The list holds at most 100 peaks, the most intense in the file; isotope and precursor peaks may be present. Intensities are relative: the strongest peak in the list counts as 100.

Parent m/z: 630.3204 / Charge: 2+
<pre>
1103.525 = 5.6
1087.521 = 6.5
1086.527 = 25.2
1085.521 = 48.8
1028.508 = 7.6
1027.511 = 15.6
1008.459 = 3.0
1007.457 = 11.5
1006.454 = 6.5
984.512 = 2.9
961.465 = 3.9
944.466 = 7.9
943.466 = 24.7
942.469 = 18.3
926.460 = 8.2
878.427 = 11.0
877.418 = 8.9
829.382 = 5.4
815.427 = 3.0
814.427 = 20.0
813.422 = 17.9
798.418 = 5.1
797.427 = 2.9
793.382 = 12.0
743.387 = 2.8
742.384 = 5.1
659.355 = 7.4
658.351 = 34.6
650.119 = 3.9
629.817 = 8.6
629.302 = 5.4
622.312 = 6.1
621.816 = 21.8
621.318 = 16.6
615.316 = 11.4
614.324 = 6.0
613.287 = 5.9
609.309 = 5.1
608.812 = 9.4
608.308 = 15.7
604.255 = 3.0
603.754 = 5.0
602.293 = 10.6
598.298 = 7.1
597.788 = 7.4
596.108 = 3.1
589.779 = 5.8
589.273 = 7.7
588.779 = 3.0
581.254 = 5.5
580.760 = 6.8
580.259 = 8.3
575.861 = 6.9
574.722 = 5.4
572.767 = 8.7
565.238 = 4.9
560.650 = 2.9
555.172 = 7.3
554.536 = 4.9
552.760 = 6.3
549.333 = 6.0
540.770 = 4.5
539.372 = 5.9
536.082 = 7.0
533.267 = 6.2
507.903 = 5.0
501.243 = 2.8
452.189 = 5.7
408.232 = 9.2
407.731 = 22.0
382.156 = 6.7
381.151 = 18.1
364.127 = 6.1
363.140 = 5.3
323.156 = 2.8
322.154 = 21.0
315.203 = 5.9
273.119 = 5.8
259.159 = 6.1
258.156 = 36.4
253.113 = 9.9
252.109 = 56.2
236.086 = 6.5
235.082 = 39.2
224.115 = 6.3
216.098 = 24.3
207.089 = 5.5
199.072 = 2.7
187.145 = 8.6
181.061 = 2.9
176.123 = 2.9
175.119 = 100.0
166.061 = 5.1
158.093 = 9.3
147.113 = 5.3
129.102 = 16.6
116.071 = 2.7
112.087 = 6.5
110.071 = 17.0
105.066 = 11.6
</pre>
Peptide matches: {"SQTERPVTADR": "99%"}
Chemical formula: C50H86N18O20
Precursor error: -0.3 ppm
From protein: Signal-induced proliferation-associated 1-like protein 1 (Sipa1l1, Q8C0T5)
Location: 7-17
Organism: Mus musculus
Order taken from the database: S1-Q2, T3-E4, P6-V7, T8-D10
Ions assigned:
- y1, 175.119
- b10, 1085.521
- y6, 658.351
- b10 13C, 1086.527
- b2, 216.098
- y7²⁺, 407.731
- p-H2O²⁺ 13C, 621.816
- p-H2O²⁺, 621.318
- y9-NH3, 1027.511
- b5, 602.293
- y1-NH3, 158.093
- y7²⁺ 13C, 408.232
- y8-NH3, 926.460
- y9-NH3 13C, 1028.508
- y6 13C, 659.355
- R-NH3 immonium, 112.087
- b10 13C2, 1087.521
- y2-NH3, 273.119
- b7, 798.418
- y1 13C, 176.123
- y7-NH3, 797.427
- b2-NH3, 199.072
Probably mixed in: NHEAQIQDM(+15.99)R (2+, m/z 629.28): b2 252.109, y2 322.154, b3 381.151, b4 452.189, y4 565.238, y7 877.418

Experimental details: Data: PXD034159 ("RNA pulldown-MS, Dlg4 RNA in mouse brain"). Taxon: Mus musculus. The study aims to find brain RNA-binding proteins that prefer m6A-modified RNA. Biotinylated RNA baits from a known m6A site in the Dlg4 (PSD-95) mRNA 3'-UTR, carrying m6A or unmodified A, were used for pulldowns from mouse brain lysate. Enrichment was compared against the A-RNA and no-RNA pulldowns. Sample conditions: material: brain lysate; extract: RNA pulldown eluate (biotin elution). Protease used: trypsin. Instrument = Q Exactive HF.